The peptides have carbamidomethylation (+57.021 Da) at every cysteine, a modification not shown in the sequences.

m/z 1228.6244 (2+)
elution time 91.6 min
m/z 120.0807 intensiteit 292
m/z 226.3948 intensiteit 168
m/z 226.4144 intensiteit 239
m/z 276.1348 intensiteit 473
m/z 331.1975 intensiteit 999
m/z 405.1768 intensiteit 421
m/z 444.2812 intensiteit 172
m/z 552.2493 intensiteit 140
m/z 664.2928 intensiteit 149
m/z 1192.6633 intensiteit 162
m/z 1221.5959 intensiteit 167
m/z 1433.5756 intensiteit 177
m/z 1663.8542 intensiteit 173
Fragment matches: 331.1975 y3, 444.2812 y4, 1663.8542 y16, 276.1348 b2, 405.1768 b3, 552.2493 b4, 120.0807 immonium F
Match: FQEFQISDLQGYSGEAVLLPSK - 0.90
Mods: none | Calculated monoisotopic mass: 2455.2271 Da | Share of listed intensity explained: 72% | Cleavages seen: 6 of 21 | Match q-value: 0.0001 | Protein match: ER membrane protein complex subunit 1 (A0A3Q7HWY2) | Species: Solanum lycopersicum | Neutral mass: 2455.234 Da

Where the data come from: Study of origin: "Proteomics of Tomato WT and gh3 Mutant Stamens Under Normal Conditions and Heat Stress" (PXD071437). Material from Solanum lycopersicum was analysed. Experimental condition: strain: Micro-Tom; material: stamens from 10 mm floral buds. The proteins underwent trypsin digestion. Which instrument? Q Exactive.